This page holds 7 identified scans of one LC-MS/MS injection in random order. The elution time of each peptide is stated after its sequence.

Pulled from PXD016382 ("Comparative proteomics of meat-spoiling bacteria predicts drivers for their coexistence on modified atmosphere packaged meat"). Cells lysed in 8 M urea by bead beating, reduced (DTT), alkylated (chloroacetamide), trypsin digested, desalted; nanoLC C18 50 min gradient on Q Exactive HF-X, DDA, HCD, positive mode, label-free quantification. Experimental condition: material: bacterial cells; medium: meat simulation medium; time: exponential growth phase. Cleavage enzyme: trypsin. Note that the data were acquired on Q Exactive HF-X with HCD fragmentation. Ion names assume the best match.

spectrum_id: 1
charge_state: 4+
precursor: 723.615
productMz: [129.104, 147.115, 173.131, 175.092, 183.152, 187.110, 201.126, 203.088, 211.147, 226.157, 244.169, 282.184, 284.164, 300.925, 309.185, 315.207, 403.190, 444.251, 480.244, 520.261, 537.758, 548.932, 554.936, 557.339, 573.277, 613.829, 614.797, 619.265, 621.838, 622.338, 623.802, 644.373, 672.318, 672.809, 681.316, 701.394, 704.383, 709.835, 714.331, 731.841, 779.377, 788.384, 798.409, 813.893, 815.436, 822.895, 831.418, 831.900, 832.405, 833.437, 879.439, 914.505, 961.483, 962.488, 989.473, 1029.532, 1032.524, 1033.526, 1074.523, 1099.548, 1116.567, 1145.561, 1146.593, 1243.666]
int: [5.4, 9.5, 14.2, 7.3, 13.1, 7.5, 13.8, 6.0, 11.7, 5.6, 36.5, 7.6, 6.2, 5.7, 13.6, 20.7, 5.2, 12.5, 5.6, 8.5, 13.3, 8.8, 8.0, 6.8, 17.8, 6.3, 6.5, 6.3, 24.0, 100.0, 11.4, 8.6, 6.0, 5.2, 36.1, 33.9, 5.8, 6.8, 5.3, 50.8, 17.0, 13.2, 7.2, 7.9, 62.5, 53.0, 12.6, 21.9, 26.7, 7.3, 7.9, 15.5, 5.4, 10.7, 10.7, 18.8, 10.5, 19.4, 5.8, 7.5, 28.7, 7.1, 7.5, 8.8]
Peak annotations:
| m/z | ion |
|---|---|
| 147.12 | y1 |
| 244.17 | y2 |
| 315.21 | y3 |
| 444.25 | y4 |
| 557.34 | y5 |
| 644.37 | y6 |
| 701.39 | y7 |
| 815.44 | y8 |
| 914.51 | y9 |
| 1029.53 | y10 |
| 1116.57 | y11 |
| 619.27 | b5 |
| 831.42 | b7 |
| 480.24 | b8++ |
| 537.76 | b9++ |
| 573.28 | b10++ |
| 623.80 | b11++ |
| 681.32 | b12++ |
| 731.84 | b13++ |
| 788.38 | b14++ |
| 831.90 | b15++ |
| 554.94 | b15+++ |
| 989.47 | b18++ |
| 129.10 | y1-H2O |
| 226.16 | y2-H2O |
| 798.41 | y8-NH3 |
| 1099.55 | y11-NH3 |
| 614.80 | b11-H2O++ |
| 672.32 | b12-H2O++ |
| 672.81 | b12-NH3++ |
| 779.38 | b14-H2O++ |
| 822.90 | b15-H2O++ |
| 879.44 | b16-H2O++ |
| 173.13 | internal-LS-CO |
| 201.13 | internal-LS |
| 403.19 | internal-SLSD |
| 832.41 | b15++ iso1 |
Suggested sequence: TQDHHIVQDATDTLSLSDVNGSIEAPK (prob. 99%)
Recorded at 48.2 min

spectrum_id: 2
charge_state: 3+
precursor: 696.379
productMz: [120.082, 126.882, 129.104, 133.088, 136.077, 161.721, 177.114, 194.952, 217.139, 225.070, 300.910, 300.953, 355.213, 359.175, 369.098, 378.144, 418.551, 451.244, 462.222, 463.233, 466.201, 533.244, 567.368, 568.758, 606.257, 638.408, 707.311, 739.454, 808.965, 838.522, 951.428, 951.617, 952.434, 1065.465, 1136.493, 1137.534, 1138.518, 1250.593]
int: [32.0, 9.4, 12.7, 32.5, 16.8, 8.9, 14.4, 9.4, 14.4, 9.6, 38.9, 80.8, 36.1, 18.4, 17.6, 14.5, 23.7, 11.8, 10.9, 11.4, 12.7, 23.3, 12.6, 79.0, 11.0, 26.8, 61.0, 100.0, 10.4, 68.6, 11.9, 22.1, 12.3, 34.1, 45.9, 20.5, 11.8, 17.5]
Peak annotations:
| m/z | ion |
|---|---|
| 355.21 | y3 |
| 567.37 | y5 |
| 638.41 | y6 |
| 739.45 | y7 |
| 838.52 | y8 |
| 951.62 | y9 |
| 378.14 | b3 |
| 606.26 | b5 |
| 707.31 | b6 |
| 951.43 | b8 |
| 1065.47 | b9 |
| 533.24 | b9++ |
| 1136.49 | b10 |
| 568.76 | b10++ |
| 129.10 | y1-H2O |
| 359.18 | internal-PFN |
| 120.08 | Imm-F |
| 952.43 | b8 iso1 |
Suggested sequence: [-17.0265]-QEHIDTPFNALVTALVHAK (prob. 99%)
Recorded at 66.6 min

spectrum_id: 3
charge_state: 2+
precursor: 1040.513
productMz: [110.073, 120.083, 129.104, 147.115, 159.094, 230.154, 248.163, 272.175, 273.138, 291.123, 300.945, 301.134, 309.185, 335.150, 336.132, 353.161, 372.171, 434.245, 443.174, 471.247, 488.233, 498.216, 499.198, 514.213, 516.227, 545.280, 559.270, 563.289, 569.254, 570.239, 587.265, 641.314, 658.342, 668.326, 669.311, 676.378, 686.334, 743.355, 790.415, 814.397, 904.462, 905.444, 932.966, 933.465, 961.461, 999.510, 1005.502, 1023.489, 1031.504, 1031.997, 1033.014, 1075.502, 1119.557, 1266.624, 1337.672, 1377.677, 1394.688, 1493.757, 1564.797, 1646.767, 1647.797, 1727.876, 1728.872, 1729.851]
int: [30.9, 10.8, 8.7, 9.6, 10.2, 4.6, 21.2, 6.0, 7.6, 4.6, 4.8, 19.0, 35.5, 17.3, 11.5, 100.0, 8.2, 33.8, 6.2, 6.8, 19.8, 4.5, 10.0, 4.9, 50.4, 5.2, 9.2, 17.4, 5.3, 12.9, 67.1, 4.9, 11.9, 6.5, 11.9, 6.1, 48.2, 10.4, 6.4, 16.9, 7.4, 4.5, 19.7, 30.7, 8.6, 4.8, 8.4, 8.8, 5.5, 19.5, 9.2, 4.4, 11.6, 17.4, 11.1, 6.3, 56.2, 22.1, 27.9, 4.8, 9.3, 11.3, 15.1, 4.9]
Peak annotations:
| m/z | ion |
|---|---|
| 147.12 | y1 |
| 248.16 | y2 |
| 434.25 | y3 |
| 563.29 | y4 |
| 676.38 | y5 |
| 790.42 | y6 |
| 904.46 | y7 |
| 1119.56 | y9 |
| 1266.62 | y10 |
| 1337.67 | y11 |
| 1394.69 | y12 |
| 1493.76 | y13 |
| 1564.80 | y14 |
| 1727.88 | y15 |
| 932.97 | y16++ |
| 353.16 | b3 |
| 516.23 | b4 |
| 587.27 | b5 |
| 686.33 | b6 |
| 743.36 | b7 |
| 814.40 | b8 |
| 961.46 | b9 |
| 1075.50 | b10 |
| 1646.77 | b15 |
| 129.10 | y1-H2O |
| 230.15 | y2-H2O |
| 545.28 | y4-H2O |
| 335.15 | b3-H2O |
| 336.13 | b3-NH3 |
| 498.22 | b4-H2O |
| 499.20 | b4-NH3 |
| 569.25 | b5-H2O |
| 570.24 | b5-NH3 |
| 668.33 | b6-H2O |
| 669.31 | b6-NH3 |
| 488.23 | a4 |
| 559.27 | a5 |
| 658.34 | a6 |
| 933.47 | a9 |
| 1031.50 | parent-H2O++ |
| 1032.00 | parent-NH3++ |
| 273.14 | internal-HY-CO |
| 301.13 | internal-HY |
| 372.17 | internal-HYA |
| 110.07 | Imm-H |
| 120.08 | Imm-F |
| 159.09 | Imm-W |
| 1728.87 | y15 iso1 |
Suggested sequence: TNHYAVGAFNTNNLEWTK (prob. 99%)
Recorded at 48.0 min

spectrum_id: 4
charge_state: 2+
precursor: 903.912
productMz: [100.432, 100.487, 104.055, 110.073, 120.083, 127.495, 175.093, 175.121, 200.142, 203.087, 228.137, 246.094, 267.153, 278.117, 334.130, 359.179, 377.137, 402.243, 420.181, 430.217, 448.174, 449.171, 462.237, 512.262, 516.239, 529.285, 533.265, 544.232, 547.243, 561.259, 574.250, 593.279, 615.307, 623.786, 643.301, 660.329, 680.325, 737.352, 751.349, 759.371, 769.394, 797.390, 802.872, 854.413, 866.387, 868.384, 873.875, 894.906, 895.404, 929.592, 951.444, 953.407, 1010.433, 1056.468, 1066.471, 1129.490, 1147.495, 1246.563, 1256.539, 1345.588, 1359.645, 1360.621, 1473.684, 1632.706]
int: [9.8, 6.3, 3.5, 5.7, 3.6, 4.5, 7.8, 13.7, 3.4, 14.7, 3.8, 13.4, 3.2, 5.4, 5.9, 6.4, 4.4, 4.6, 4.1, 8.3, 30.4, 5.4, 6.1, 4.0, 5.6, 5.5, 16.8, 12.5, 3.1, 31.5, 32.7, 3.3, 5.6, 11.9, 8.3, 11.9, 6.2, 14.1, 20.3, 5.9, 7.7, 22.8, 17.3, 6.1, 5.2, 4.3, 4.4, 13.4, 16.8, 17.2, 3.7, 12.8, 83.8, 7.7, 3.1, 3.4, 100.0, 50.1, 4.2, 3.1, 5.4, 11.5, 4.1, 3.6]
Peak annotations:
| m/z | ion |
|---|---|
| 175.12 | y1 |
| 462.24 | y4 |
| 593.28 | y5 |
| 751.35 | y7 |
| 866.39 | y8 |
| 953.41 | y9 |
| 1010.43 | y10 |
| 1147.50 | y11 |
| 574.25 | y11++ |
| 1246.56 | y12 |
| 623.79 | y12++ |
| 1359.65 | y13 |
| 680.33 | y13++ |
| 1473.68 | y14 |
| 737.35 | y14++ |
| 802.87 | y15++ |
| 203.09 | b2 |
| 334.13 | b3 |
| 448.17 | b4 |
| 561.26 | b5 |
| 660.33 | b6 |
| 797.39 | b7 |
| 854.41 | b8 |
| 1056.47 | b10 |
| 1345.59 | b13 |
| 1632.71 | b16 |
| 1129.49 | y11-H2O |
| 544.23 | b5-NH3 |
| 643.30 | b6-NH3 |
| 175.09 | a2 |
| 420.18 | a4 |
| 533.27 | a5 |
| 769.39 | a7 |
| 894.91 | parent-H2O++ |
| 895.40 | parent-NH3++ |
| 200.14 | internal-NI-CO |
| 228.14 | internal-NI |
| 246.09 | internal-MN |
| 359.18 | internal-MNI |
| 377.14 | internal-MMN |
| 104.06 | Imm-M |
| 110.07 | Imm-H |
Suggested sequence: AMMNIVHGSDSAMSAER (prob. 99%)
Recorded at 39.9 min

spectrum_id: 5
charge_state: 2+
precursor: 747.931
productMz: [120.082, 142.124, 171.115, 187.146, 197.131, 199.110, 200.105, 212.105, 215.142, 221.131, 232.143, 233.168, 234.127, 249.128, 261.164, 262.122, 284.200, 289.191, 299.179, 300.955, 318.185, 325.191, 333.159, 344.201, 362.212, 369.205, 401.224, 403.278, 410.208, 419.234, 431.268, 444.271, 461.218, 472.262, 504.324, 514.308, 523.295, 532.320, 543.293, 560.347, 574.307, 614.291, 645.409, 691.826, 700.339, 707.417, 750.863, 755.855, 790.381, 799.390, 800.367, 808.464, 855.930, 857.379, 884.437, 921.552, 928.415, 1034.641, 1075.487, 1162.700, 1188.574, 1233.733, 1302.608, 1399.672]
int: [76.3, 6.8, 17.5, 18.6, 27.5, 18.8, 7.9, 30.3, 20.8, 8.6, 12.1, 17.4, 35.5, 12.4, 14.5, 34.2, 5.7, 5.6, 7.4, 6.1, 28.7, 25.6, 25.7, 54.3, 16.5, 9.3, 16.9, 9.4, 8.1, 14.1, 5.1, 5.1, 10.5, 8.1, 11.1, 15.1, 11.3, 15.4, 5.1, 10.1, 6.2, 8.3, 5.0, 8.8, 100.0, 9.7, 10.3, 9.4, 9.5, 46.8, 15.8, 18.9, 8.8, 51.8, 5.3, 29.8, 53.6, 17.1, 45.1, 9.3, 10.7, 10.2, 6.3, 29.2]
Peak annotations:
| m/z | ion |
|---|---|
| 289.19 | y3 |
| 560.35 | y6 |
| 707.42 | y7 |
| 808.46 | y8 |
| 921.55 | y9 |
| 1034.64 | y10 |
| 1162.70 | y11 |
| 1233.73 | y12 |
| 262.12 | b2 |
| 333.16 | b3 |
| 461.22 | b4 |
| 574.31 | b5 |
| 234.13 | a2 |
| 419.23 | internal-LTFG |
| 120.08 | Imm-F |
Suggested sequence: NFAQILTFGTLAAK (prob. 99%)
Likely also present: ITFLGLPTPNLFAGGENMHGR, 3+, precursor 748.06. Ions: b2 215.14, y2 232.14, b3 362.21, y3 369.21, b5 532.32, y5 614.29, b6 645.41, y8 857.38, y9 928.42, y10 1075.49, y11 1188.57, y12 1302.61, y13 1399.67
Recorded at 61.9 min

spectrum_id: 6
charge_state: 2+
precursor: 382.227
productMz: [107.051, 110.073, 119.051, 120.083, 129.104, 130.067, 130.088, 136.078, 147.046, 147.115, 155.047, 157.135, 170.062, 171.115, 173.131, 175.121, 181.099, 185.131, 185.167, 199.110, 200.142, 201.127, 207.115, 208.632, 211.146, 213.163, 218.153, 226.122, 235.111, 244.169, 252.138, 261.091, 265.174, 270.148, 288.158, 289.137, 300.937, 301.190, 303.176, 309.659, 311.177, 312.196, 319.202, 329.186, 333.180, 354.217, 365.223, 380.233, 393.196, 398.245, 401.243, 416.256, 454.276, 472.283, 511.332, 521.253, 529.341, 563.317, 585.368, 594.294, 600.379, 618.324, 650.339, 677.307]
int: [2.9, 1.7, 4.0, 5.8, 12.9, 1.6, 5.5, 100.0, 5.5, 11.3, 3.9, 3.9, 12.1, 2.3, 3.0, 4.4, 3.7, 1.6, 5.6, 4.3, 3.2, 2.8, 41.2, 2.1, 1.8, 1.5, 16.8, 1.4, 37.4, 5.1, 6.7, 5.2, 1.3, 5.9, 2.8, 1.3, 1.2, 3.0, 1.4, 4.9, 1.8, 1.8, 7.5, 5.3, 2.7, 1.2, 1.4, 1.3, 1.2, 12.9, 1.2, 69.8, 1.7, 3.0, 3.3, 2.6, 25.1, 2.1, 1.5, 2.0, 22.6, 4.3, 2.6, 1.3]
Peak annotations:
| m/z | ion |
|---|---|
| 147.12 | y1 |
| 218.15 | y2 |
| 319.20 | y3 |
| 416.26 | y4 |
| 208.63 | y4++ |
| 529.34 | y5 |
| 265.17 | y5++ |
| 600.38 | y6 |
| 235.11 | b2 |
| 129.10 | y1-H2O |
| 130.09 | y1-NH3 |
| 200.14 | y2-H2O |
| 201.13 | y2-NH3 |
| 301.19 | y3-H2O |
| 398.25 | y4-H2O |
| 511.33 | y5-H2O |
| 207.12 | a2 |
| 157.14 | internal-AI-CO |
| 171.12 | internal-PT-CO |
| 181.10 | internal-PT-H2O |
| 185.13 | internal-AI |
| 199.11 | internal-PT |
| 211.15 | internal-IP |
| 252.14 | internal-PTA-H2O |
| 270.15 | internal-PTA |
| 312.20 | internal-IPT |
| 136.08 | Imm-Y |
Suggested sequence: YAIPTAK (prob. 99%)
Recorded at 34.2 min

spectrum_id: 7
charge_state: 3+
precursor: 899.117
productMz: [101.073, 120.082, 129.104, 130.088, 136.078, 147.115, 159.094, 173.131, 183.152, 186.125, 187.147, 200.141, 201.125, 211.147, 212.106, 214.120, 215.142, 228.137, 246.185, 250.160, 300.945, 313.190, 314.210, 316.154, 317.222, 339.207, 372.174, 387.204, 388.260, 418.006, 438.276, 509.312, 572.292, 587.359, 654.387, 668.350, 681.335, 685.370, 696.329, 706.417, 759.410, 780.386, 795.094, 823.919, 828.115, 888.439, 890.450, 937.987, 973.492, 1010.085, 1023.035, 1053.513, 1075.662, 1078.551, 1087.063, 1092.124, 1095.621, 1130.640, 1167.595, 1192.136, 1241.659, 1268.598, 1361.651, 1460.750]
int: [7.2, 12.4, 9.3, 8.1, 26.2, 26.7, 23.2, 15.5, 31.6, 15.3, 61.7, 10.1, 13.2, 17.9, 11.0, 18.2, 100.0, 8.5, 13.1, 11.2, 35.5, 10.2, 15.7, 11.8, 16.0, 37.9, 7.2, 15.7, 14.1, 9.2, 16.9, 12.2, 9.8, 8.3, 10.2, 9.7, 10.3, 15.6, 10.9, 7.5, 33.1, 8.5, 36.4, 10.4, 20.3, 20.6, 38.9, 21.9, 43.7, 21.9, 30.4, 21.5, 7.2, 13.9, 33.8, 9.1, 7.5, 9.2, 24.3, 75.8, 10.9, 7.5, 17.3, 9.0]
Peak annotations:
| m/z | ion |
|---|---|
| 147.12 | y1 |
| 246.19 | y2 |
| 317.22 | y3 |
| 388.26 | y4 |
| 587.36 | y6 |
| 759.41 | y8 |
| 890.45 | y9 |
| 1053.51 | y10 |
| 1268.60 | y12 |
| 201.13 | b2 |
| 387.20 | b3 |
| 572.29 | b5 |
| 685.37 | b6 |
| 129.10 | y1-H2O |
| 130.09 | y1-NH3 |
| 668.35 | b6-NH3 |
| 173.13 | a2 |
| 214.12 | internal-AAA |
| 313.19 | internal-AAAV |
| 101.07 | Imm-Q |
| 136.08 | Imm-Y |
| 159.09 | Imm-W |
Suggested sequence: SLWANILGTIDNENTYMGDQAAAVK (prob. 99%)
Recorded at 66.0 min